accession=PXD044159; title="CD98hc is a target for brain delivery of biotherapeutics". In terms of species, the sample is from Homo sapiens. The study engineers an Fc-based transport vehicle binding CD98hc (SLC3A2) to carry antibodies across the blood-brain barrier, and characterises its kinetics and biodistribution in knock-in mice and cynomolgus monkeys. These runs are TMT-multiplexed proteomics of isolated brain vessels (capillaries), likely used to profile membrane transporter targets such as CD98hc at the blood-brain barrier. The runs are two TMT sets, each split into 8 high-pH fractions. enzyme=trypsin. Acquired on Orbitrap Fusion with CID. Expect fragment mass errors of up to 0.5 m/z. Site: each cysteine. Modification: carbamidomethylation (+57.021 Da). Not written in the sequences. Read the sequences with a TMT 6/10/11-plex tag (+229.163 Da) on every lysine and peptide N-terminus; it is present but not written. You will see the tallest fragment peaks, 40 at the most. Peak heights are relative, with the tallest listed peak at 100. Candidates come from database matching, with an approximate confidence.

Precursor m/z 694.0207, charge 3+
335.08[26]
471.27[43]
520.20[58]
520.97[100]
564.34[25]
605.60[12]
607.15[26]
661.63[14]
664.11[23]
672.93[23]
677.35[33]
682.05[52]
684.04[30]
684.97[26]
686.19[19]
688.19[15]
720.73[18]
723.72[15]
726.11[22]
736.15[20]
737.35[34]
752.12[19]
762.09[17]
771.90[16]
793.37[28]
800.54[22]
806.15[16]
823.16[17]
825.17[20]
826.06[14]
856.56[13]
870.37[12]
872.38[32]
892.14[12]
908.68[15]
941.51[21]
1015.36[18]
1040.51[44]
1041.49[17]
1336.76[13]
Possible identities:
1. QLNTAIAVSQMSSGQCR - 99%
Modified residues: only the fixed ones | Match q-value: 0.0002 | Species: Homo sapiens | Residues whose order the peaks leave open: Q1-L2, N3-I6, M11-S12, G14-Q15, C16-R17
Identified fragments: y2 335.08, b2 471.27, y4 520.20, b8++ or y9++ 520.97, b9++ 564.34, y11++ 605.60, y5 607.15, parent-H2O+++ 688.19, b12++ 737.35, b13-H2O++ 771.90, b14-H2O++ 800.54, y7 825.17, y7 isotope 826.06, b6 870.37, b7 941.51, b8 1040.51, b8 isotope 1041.49